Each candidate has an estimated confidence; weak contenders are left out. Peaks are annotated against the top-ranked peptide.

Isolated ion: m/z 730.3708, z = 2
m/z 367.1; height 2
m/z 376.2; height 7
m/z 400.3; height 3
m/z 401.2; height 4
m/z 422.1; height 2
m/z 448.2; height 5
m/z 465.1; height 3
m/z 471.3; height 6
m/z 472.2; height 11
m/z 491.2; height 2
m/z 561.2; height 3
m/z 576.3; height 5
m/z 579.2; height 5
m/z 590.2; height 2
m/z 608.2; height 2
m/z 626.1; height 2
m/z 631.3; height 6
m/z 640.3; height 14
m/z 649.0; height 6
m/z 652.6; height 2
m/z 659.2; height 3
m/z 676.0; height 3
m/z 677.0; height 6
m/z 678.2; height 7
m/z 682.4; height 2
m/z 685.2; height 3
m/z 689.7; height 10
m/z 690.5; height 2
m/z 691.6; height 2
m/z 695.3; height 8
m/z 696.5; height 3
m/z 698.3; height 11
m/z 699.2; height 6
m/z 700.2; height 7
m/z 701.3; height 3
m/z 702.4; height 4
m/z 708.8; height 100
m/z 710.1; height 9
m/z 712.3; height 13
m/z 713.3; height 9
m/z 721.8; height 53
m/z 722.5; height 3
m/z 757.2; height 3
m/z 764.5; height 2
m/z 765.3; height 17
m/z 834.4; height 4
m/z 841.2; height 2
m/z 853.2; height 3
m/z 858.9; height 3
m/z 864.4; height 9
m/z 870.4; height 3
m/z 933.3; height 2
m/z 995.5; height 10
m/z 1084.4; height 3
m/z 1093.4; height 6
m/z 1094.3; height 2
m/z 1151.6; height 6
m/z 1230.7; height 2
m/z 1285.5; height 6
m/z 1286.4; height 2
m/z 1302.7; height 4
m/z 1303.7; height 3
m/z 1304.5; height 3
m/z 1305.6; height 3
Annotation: 834.4 is y(8), 1093.4 is y(10) +C[+57.0215]V, 367.1 is b(1) +[+229.1629]-H, 757.2 is b(4) +C[+57.0215]VM, 870.4 is b(5) +I, 1285.5 is b(10), 400.3 is y(4)-H2O, 401.2 is y(4)-NH3, 721.8 is precursor-H2O 2+, 1094.3 is y(10) 13C, 1286.4 is b(10) 13C
Proposed peptide: [+229.1629]-HC[+57.0215]VMIATAGDR
How sure: 99%
Modifications: a TMT 6/10/11-plex tag on the N-terminus and carbamidomethylation on C2
Elemental formula: C57[13C]4H103N18[15N]O18S2
Intensity explained: 19%
Observed mass: 1458.727 Da
Order not shown by the fragments: C2-V3, A6-D10

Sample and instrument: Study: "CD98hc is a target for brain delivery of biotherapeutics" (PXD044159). Biological source: Homo sapiens. Proteolysis: trypsin. For these measurements the instrument was Orbitrap Fusion and fragmentation was done by CID. Fragment m/z values are accurate only to about 0.5.